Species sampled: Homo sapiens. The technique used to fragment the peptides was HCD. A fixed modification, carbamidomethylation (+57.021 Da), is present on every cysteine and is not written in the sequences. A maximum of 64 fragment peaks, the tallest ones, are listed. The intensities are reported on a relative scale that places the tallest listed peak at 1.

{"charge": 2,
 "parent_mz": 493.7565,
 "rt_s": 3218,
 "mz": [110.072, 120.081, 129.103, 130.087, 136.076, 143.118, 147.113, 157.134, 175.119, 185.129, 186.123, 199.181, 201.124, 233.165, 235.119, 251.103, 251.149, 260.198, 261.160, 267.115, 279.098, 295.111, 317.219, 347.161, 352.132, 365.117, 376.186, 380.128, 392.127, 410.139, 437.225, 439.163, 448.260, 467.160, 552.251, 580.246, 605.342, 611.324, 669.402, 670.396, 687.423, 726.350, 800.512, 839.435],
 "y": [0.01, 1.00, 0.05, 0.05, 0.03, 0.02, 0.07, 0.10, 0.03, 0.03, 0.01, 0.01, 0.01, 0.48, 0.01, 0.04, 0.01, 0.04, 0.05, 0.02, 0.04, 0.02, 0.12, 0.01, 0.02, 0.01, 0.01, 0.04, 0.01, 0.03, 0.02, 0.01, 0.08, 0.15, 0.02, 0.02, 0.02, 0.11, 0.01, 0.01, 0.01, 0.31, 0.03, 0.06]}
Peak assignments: 147.113 -> y(1) +K | 260.198 -> y(2) +L | 317.219 -> y(3) +G | 448.260 -> y(4) +M | 611.324 -> y(5) +Y | 726.350 -> y(6) +D | 839.435 -> y(7) +L | 261.160 -> b(2) +FL | 376.186 -> b(3) +D | 129.103 -> y(1)-H2O | 130.087 -> y(1)-NH3 | 233.165 -> a(2) | 251.103 -> int(DY-CO) | 267.115 -> int(YM-CO) | 279.098 -> int(DY) | 295.111 -> int(YM) | 352.132 -> int(YMG) | 410.139 -> int(DYM) | 467.160 -> int(DYMG) | 120.081 -> imm F | 136.076 -> imm Y
Assignment: FLDYMGLK
Estimated confidence: 50%
Close rivals: FLDYMGIK, probability 50%
Leucine and isoleucine cannot be told apart here.
Precursor neutral mass: 985.498 Da